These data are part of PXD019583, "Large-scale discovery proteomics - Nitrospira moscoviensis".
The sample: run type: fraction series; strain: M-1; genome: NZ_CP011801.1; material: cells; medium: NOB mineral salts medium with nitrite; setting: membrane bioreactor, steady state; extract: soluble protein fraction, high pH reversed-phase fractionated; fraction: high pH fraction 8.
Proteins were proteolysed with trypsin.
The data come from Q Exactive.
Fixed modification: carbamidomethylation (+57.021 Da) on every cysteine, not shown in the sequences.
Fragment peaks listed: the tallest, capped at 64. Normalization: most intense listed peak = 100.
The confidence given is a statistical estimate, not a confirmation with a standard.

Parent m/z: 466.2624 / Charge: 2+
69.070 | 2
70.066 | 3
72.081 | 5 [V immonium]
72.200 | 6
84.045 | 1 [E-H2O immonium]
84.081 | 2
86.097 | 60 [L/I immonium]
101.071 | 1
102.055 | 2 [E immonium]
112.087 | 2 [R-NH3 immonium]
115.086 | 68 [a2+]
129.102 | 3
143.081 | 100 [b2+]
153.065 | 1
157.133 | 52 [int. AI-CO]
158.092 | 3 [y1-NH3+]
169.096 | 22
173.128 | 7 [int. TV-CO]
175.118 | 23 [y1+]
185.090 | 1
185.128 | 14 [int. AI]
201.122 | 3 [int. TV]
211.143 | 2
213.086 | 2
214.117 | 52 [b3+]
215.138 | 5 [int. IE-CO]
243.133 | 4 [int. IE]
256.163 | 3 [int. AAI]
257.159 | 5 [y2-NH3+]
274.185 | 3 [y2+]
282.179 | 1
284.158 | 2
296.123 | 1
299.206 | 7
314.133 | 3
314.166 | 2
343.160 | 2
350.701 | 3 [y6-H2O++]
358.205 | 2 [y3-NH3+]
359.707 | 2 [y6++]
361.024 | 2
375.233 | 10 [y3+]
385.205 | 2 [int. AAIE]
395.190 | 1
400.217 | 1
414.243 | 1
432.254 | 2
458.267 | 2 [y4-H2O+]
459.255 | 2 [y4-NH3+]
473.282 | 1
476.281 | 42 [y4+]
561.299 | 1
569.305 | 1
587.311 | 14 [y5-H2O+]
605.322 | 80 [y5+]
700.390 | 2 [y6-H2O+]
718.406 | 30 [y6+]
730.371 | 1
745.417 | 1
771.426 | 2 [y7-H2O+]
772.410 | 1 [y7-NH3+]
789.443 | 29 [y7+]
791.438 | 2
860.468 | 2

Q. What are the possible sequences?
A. AAAIETTVR (99%)